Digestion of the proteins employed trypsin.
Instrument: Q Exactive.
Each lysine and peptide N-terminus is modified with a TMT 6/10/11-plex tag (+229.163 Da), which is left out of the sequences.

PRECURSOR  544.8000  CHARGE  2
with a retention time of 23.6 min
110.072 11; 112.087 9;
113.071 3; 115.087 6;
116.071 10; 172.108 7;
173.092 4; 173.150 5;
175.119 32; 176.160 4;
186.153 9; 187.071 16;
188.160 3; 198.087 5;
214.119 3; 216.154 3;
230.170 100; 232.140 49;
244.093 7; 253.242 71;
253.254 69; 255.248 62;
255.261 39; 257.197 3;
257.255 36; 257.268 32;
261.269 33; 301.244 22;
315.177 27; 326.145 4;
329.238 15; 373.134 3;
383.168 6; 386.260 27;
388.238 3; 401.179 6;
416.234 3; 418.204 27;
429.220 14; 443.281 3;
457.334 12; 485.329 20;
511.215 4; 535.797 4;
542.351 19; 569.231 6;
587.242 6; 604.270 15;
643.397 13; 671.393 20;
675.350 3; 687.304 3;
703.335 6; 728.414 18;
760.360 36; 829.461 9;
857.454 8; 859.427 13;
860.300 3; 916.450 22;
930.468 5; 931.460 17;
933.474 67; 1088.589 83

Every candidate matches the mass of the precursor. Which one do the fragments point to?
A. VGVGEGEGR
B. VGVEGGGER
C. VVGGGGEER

Best fit: A
Matched b and y ions stand at 13 for A, 10 for B and 6 for C.

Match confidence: very strong, 99%
Ions assigned: imm R-NH3 112.087, y1 175.119, int GVG 214.119, cleaved tag 230.170, y2 232.140, int GEG 244.093, a1 301.244, b1 329.238, int GEGE 373.134, b2 386.260, y4-NH3 401.179, y4 418.204, a3 457.334, b3 485.329, precursor-H2O 2+ 535.797, b4 542.351, y6-NH3 587.242, y6 604.270, a5 643.397, b5 671.393, y7 703.335, b6 728.414, y8 760.360, a7 829.461, b7 857.454, precursor 1088.589